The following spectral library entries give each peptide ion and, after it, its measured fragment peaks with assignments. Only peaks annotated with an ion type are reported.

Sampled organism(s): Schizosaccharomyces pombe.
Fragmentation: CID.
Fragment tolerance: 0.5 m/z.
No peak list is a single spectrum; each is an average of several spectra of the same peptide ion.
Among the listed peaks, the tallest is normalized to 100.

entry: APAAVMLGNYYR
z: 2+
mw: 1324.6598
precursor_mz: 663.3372
Peak,peak_mz,INTENSITY,label
1,240.10,10,b3
2,283.20,7,a4
3,311.10,14,b4
4,338.30,15,y2
5,382.20,12,a5
6,410.20,28,b5
7,501.30,10,y3
8,541.00,40,b6
9,615.40,17,y4
10,616.50,7,y4 iso1
11,628.00,37,y11^2+
12,636.40,59,b7-18
13,672.30,11,y5
14,673.30,5,y5 iso1
15,711.20,16,b8
16,785.40,58,y6
17,786.40,12,y6 iso1
18,808.20,9,b9-17
19,916.30,100,y7
20,917.40,28,y7 iso1
21,971.40,6,b10-17
22,988.20,8,b10
23,1015.40,34,y8
24,1016.30,10,y8 iso1
25,1086.40,14,y9
26,1151.70,6,b11
27,1157.30,8,y10
//
Match probability: 99%

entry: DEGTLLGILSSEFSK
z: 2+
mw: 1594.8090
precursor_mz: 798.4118
Peak,peak_mz,INTENSITY,label
1,381.30,11,y3
2,385.20,4,b4-18
3,403.20,4,b4
4,492.30,4,y4-18
5,498.30,8,b5-18
6,510.30,17,y4
7,516.20,5,b5
8,579.30,4,y5-18
9,597.40,44,y5 or y11^2+
10,611.30,20,b6-18
11,629.30,22,b6
12,666.30,10,y6-18
13,668.40,6,b7-18
14,684.30,76,y6
15,685.30,9,y6 iso1
16,779.40,13,y7-18
17,780.40,32,y7-17
18,789.40,12,p-18^2+
19,884.50,4,a9
20,894.40,23,b9-18
21,910.50,18,y8
22,912.50,39,b9
23,913.40,6,b9 iso1
24,949.60,5,y9-18
25,967.50,100,y9
26,968.50,16,y9 iso1
27,981.40,14,b10-18
28,999.40,24,b10
29,1000.40,5,b10 iso1
30,1068.50,9,b11-18
31,1080.60,42,y10
32,1081.50,7,y10 iso1
33,1086.60,6,b11
34,1193.60,14,y11
35,1215.60,7,b12
36,1344.60,5,b13-18
37,1351.80,5,y13
38,1362.70,9,b13
39,1363.70,3,b13 iso1
//
Match probability: 99%

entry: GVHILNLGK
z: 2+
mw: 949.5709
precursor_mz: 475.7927
Peak,peak_mz,INTENSITY,label
1,204.10,2,y2
2,276.10,19,b3-18
3,294.10,14,b3
4,317.20,2,y3
5,397.90,100,y7^2+
6,407.40,9,b4
7,408.20,2,b4 iso1
8,431.20,9,y4
9,432.20,2,y4 iso1
10,544.30,30,y5
11,545.40,7,y5 iso1
12,634.30,2,b6
13,657.30,33,y6
14,658.40,10,y6 iso1
15,747.40,3,b7
16,794.50,7,y7
17,795.50,2,y7 iso1
18,804.50,4,b8
//
Match probability: 99%

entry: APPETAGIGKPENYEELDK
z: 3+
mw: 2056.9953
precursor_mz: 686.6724
Peak,peak_mz,INTENSITY,label
1,568.70,3,y9^2+
2,630.90,17,y17^3+
3,661.60,5,y11^2+
4,663.40,28,y18^3+
5,746.60,8,y13^2+
6,782.10,3,y14^2+
7,832.70,5,y15^2+
8,897.10,3,y16^2+
9,945.70,100,y17^2+
10,1136.40,3,y9
//
Match probability: 99%